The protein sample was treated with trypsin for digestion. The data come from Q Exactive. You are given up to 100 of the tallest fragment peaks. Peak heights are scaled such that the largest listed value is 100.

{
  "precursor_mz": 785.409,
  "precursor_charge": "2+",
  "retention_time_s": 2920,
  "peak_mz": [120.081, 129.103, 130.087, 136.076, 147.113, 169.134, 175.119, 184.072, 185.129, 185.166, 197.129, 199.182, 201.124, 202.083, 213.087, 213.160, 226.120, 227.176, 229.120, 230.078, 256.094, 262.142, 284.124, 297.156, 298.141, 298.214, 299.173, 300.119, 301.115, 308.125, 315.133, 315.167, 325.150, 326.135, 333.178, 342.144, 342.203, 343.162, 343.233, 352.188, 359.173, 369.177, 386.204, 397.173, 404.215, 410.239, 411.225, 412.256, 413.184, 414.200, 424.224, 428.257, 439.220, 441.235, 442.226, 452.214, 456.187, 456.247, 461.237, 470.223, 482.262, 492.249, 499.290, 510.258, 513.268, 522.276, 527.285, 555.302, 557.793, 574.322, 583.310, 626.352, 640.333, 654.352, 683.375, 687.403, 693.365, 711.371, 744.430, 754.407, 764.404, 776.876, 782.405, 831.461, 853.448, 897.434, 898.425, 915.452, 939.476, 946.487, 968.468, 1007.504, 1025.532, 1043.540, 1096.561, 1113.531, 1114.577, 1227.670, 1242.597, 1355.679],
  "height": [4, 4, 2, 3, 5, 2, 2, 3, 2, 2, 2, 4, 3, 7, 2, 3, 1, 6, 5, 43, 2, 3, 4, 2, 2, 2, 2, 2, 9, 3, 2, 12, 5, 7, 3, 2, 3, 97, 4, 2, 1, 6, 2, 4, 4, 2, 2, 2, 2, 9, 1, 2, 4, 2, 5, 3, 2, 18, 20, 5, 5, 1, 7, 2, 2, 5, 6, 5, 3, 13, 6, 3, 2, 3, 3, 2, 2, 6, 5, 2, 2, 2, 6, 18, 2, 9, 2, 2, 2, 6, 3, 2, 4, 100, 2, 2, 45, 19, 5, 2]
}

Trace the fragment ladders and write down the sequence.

Taking the precursor at m/z 785.409 with its charge of 2+, we get a neutral mass of 1568.803 Da.

The y ladder begins at 19.018 (water plus a proton) and is read from the C-terminus:
y1 147.113: +128.095 = K
y2 262.142: +115.029 = D
y3 333.178: +71.036 = A
y4 404.215: +71.037 = A
y5 461.237: +57.022 = G
y6 574.322: +113.085 = L/I
y7 687.403: +113.081 = L/I
y8 744.430: +57.027 = G
y9 831.461: +87.031 = S
y10 946.487: +115.026 = D
y11 1043.540: +97.053 = P
y12 1114.577: +71.037 = A
y13 1227.670: +113.093 = L/I
The gap from the last y ion to the whole peptide (MH+) is 342.14, which corresponds to an unread stretch

Starting from a proton (1.007), the b series reads from the N-terminus:
b2 230.078: +229.071 = a gap, perhaps D + N
b3 343.162: +113.084 = L/I
b4 456.247: +113.085 = L/I
b5 527.285: +71.038 = A

What the steps support is [229.071 Da]LLAPDSGLLGAADK; they leave the rest open. Read L as L or I.

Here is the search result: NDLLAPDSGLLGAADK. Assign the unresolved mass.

ND weighs 229.070, for the gap of 229.071.
Total: 1568.805 Da calculated, 1568.803 Da from the precursor.

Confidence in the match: 99%
Fragment matches:
ion	m/z
y1+	147.113
y2+	262.142
y3+	333.178
y4+	404.215
y5+	461.237
y6+	574.322
y7+	687.403
y8+	744.430
y9+	831.461
y10+	946.487
y11+	1043.540
y11++	522.276
y12+	1114.577
y12++	557.793
y13+	1227.670
b2+	230.078
b3+	343.162
b4+	456.247
b5+	527.285
y1-H2O+	129.103
y1-NH3+	130.087
y4-H2O+	386.204
y11-H2O+	1025.532
y11-H2O++	513.268
y12-H2O+	1096.561
b3-H2O+	325.150
b3-NH3+	326.135
b4-NH3+	439.220
b5-NH3+	510.258
a2+	202.083
a3+	315.167
a5+	499.290
int. LA	185.129
int. LL-CO	199.182
int. DL-CO	201.124
int. PD	213.087
int. LL	227.176
int. DL	229.120
int. APD	284.124
int. LLA	298.214
int. PDS	300.119
int. GAAD	315.133
int. DLL	342.203
int. PDSGL	470.223
int. PDSGLL	583.310